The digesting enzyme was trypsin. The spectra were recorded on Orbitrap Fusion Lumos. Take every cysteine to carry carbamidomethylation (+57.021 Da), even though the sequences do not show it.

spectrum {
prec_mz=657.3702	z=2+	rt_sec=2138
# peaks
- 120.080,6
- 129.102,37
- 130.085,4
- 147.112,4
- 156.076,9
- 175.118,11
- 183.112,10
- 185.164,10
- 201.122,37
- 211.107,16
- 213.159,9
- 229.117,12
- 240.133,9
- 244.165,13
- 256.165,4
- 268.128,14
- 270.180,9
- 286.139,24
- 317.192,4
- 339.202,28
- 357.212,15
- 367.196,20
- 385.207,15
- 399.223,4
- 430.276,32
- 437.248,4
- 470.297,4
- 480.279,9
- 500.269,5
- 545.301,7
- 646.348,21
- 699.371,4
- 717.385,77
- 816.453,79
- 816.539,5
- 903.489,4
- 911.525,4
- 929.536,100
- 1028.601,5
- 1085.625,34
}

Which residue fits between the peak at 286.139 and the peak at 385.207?
The gap is 99.068, which matches valine (V), residue mass 99.068.

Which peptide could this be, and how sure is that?
EVGVLVATDIAAR [99%]

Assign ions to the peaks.
m/z 175.118: y_1+
m/z 185.164: internal-VL-CO
m/z 201.122: a_2+
m/z 211.107: b_2-H2O+
m/z 213.159: internal-VL
m/z 229.117: b_2+
m/z 256.165: internal-VGV
m/z 268.128: b_3-H2O+
m/z 270.180: internal-GVL
m/z 286.139: b_3+
m/z 317.192: y_3+
m/z 357.212: a_4+
m/z 367.196: b_4-H2O+
m/z 385.207: b_4+
m/z 430.276: y_4+
m/z 480.279: b_5-H2O+
m/z 545.301: y_5+
m/z 646.348: y_6+
m/z 699.371: y_7-H2O+
m/z 717.385: y_7+
m/z 816.453: y_8+
m/z 911.525: y_9-H2O+
m/z 929.536: y_9+
m/z 1028.601: y_10+
m/z 1085.625: y_11+

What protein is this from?
DEAD-box ATP-dependent RNA helicase RhpA (Fjoh_4573, A5FB52), residues 295 to 307.

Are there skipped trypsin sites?
Missed cleavages: none.

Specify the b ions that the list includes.
b2, b3 and b4.